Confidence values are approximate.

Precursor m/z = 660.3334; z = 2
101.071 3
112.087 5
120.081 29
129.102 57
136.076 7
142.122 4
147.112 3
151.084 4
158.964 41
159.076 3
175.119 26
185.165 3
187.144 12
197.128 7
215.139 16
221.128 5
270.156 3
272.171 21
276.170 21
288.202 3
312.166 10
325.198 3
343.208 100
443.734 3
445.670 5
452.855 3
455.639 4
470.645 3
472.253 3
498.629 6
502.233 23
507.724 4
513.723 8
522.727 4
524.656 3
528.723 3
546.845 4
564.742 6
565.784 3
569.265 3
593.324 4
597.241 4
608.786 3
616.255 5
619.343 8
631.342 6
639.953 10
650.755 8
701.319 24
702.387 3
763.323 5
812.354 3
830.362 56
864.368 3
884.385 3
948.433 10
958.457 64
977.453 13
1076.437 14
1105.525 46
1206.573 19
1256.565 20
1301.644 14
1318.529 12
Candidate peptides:
* LTFKENT(fo)DPAR, probability 0.85
Chemical formula: C57H90N16O20
Precursor error: +0.4 ppm
Matched intensity: 55%
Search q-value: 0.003
Organism: Candidatus Nitrosocaldus
Order not shown by the fragments: N6-D8, P9-A10
Identified fragments: y1 at 175.119, y3 at 343.208, y6 at 701.319, y7 at 830.362, y8 at 958.457, y9 at 1105.525, y10 at 1206.573, b2 at 215.139, b5 at 619.343, b8 at 977.453, y3-H2O at 325.198, y5-H2O at 569.265, y7-H2O at 812.354, b2-H2O at 197.128, a2 at 187.144, internal FK at 276.170, imm R-NH3 at 112.087, imm F at 120.081

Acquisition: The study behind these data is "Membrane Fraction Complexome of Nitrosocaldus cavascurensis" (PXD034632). The sample was obtained from Candidatus Nitrosocaldus cavascurensis. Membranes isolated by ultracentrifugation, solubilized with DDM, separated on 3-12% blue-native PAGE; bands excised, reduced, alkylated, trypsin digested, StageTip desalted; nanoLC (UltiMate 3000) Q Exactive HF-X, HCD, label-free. Conditions of this sample: material: cell membrane fraction; medium: freshwater medium with 1 mM ammonium chloride and 1 mM pyruvate; setting: bioreactor batch culture at 68 °C, pH 7.0; extract: n-dodecyl-beta-D-maltoside solubilized membrane proteins, blue-native PAGE gel bands. Digestion enzyme: trypsin. Multiply charged fragments may be listed at their singly charged m/z, since the data were charge-deconvoluted.